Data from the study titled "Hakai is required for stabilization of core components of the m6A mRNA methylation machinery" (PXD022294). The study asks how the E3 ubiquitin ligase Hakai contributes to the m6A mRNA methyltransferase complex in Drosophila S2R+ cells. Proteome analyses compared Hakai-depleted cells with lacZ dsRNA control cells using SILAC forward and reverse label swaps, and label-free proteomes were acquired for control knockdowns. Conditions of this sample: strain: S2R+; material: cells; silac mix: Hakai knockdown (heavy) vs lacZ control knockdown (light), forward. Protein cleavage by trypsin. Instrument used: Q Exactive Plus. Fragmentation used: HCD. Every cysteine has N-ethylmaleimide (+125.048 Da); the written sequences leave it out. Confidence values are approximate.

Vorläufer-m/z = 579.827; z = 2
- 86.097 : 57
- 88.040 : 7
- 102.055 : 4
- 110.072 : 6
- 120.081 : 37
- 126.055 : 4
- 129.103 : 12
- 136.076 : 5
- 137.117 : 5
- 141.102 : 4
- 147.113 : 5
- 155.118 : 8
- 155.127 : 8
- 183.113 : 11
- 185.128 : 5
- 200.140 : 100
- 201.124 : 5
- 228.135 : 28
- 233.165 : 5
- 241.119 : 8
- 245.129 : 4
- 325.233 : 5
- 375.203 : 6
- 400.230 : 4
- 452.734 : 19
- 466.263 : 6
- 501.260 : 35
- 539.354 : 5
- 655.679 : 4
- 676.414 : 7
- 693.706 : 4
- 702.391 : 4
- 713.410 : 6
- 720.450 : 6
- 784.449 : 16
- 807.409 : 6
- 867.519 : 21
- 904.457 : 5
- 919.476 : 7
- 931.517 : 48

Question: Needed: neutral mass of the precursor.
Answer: It is 1157.639 Da, since (m/z − 1.00728) × 2 gives that value.

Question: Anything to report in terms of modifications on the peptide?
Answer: The answer is yes: oxidation on M5 and a heavy SILAC label on K10.

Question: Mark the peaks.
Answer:
- y1 +K[Label:13C(6)15N(2)], 155.127
- y3 +GI, 325.233
- y6 +M[Oxidation]LQ, 713.410
- y7 +A, 784.449
- y8 +F, 931.517
- y8^2, 466.263
- b2 +NI, 228.135
- b3 +F, 375.203
- y1-H2O, 137.117
- y7-CH4SO, 720.450
- y8-CH4SO, 867.519
- a2, 200.140
- imm L/I, 86.097
- imm F, 120.081

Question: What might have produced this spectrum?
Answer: NIFAM[Oxidation]LQGIK[Label:13C(6)15N(2)] (99%)

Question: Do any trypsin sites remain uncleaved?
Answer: Count: 0.

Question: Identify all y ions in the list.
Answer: y1, y3, y6, y7 and y8.

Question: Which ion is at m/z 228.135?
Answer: m/z 228.135, ion b2, the first 2 residues (NI), charge 1+.

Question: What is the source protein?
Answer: Hyrax (hyx, Q9VHI1), residues 248 to 257.